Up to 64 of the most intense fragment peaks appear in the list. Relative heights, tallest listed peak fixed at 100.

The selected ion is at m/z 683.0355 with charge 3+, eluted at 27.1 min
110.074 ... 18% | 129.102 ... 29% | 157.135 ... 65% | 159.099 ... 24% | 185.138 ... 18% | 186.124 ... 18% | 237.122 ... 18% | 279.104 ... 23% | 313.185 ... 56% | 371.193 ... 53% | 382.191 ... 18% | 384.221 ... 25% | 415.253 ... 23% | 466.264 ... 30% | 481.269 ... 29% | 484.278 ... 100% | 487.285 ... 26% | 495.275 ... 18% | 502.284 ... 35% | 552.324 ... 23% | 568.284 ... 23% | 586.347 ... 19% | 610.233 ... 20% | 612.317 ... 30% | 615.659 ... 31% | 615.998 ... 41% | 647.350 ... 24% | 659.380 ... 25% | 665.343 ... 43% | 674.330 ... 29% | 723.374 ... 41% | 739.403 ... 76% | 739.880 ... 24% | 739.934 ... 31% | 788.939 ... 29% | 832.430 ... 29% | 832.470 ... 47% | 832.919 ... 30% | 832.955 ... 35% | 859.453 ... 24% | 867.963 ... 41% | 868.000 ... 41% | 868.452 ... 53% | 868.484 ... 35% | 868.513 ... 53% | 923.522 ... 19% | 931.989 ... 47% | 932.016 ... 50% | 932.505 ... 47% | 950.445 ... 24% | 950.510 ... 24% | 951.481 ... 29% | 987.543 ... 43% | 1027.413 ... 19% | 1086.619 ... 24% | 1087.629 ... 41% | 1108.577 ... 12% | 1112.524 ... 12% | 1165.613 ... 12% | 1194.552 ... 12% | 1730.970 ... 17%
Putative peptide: ALQASVLAAWQGKPENVHK (confidence 90%)
PTMs: none
Elemental formula: C92H147N27O26
Calculated monoisotopic mass: 2046.1011 Da
Precursor error: -8.0 ppm
Share of listed intensity explained: 30%
Bond coverage: 8 of 18
Observed mass: 2046.085 Da
Stretches of unproven order: A1-L2, L7-A8, A9-K13, P14-N16, V17-K19
What each peak is:
723.374,y6
647.350,y11++
739.403,y13++
788.939,y14++
832.430,y15++
867.963,y16++
931.989,y17++
313.185,b3
384.221,b4
832.955,b16++
129.102,y1-H2O
674.330,y12-NH3++
859.453,y16-NH3++
552.324,b6-H2O
157.135,a2
110.074,immonium H

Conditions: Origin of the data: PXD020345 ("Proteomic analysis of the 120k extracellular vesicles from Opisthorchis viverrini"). This one is from Opisthorchis viverrini. Conditions of this sample: material: 120k extracellular vesicles from adult worm excretory/secretory products; medium: RPMI 1640 with 1% glucose; extract: surface peptides (trypsin shaving). Digest: trypsin. The measurements were made on TripleTOF 6600.